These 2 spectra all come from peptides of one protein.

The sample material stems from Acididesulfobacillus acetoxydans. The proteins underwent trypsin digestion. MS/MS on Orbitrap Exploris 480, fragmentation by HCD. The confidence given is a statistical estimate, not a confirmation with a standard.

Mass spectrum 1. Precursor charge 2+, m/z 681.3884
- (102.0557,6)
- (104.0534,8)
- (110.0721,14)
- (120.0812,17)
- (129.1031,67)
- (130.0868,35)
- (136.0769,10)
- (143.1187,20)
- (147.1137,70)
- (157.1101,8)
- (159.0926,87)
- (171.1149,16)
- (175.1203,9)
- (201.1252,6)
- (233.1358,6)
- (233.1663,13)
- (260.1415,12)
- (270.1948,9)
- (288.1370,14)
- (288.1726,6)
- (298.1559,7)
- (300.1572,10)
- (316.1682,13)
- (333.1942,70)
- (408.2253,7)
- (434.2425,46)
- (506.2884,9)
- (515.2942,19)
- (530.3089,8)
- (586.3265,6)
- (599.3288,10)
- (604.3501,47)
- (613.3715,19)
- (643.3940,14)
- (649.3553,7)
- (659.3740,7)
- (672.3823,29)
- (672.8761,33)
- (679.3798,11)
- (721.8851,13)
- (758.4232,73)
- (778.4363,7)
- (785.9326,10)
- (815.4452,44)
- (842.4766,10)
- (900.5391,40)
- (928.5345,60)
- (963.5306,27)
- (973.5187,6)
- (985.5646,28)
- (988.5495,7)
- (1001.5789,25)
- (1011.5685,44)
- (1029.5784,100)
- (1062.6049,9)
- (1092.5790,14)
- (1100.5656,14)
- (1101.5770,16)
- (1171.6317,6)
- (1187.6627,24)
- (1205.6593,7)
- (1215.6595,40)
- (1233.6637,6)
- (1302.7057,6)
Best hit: RLPYLDGITWK
Estimated probability: 99%
Interpreted peaks:
ion	m/z
y1-H2O	129.1031
y1-NH3	130.0868
immonium Y	136.0769
internal-GI-CO	143.1187
y1	147.1137
immonium W	159.0926
internal-GI	171.1149
internal-TW-CO	260.1415
b2	270.1948
internal-TW	288.1370
y2-NH3	316.1682
y2	333.1942
b7^2+	408.2253
y3	434.2425
b9-H2O^2+	506.2884
b9^2+	515.2942
b4	530.3089
b10-H2O^2+	599.3288
y5	604.3501
b5	643.3940
prec-H2O^2+	672.3823
prec-NH3^2+	672.8761
b6	758.4232
b7	815.4452
a8	900.5391
b8	928.5345
a9	1001.5789
b9-H2O	1011.5685
b9	1029.5784
y9	1092.5790
y10-H2O	1187.6627
y10	1205.6593
b10	1215.6595

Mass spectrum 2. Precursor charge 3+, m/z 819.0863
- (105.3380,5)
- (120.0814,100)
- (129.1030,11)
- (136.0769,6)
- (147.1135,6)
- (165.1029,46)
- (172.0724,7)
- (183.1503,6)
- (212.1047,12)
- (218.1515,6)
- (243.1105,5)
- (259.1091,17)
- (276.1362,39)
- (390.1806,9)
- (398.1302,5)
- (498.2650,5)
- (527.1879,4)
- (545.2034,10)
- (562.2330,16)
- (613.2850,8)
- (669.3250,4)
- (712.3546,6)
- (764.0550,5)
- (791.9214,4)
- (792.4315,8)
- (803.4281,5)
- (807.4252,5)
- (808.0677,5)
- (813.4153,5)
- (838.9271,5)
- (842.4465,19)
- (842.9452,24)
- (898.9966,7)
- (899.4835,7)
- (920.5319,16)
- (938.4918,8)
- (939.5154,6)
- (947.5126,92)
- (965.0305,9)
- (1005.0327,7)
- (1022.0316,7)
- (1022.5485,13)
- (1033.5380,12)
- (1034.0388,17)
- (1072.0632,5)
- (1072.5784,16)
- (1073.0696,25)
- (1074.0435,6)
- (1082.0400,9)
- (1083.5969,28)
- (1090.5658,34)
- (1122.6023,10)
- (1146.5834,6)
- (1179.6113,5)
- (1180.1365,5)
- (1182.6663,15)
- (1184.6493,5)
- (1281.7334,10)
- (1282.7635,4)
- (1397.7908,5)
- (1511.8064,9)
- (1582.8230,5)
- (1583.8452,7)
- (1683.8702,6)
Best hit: FQNGDPLTADDVVYTFNRLAAK
Estimated probability: 99%
Interpreted peaks:
ion	m/z
immonium F	120.0814
y1-H2O	129.1030
immonium Y	136.0769
y1	147.1135
internal-NG	172.0724
y2	218.1515
internal-QN	243.1105
b2-NH3	259.1091
b2	276.1362
b3	390.1806
b5-NH3	545.2034
b5	562.2330
internal-PLTADD	613.2850
y14^2+	791.9214
prec-NH3^3+	813.4153
y15^2+	842.4465
y15^2+ 13C	842.9452
y16^2+	898.9966
y8	920.5319
y17-H2O^2+	938.4918
y17^2+	947.5126
y18^2+	1005.0327
y19^2+	1033.5380
y19^2+ 13C	1034.0388
y20-NH3^2+	1082.0400
y9	1083.5969
y20^2+	1090.5658
y10	1182.6663
y11	1281.7334
y13	1511.8064
y14	1582.8230
y15	1683.8702

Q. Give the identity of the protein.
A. Heme-binding protein A (DEACI_0294, A0A8S0W1P5).

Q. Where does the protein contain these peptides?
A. FQNGDPLTADDVVYTFNRLAAK (134-155), RLPYLDGITWK (268-278).

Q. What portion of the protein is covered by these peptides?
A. Covered residues: 33/574 (6%).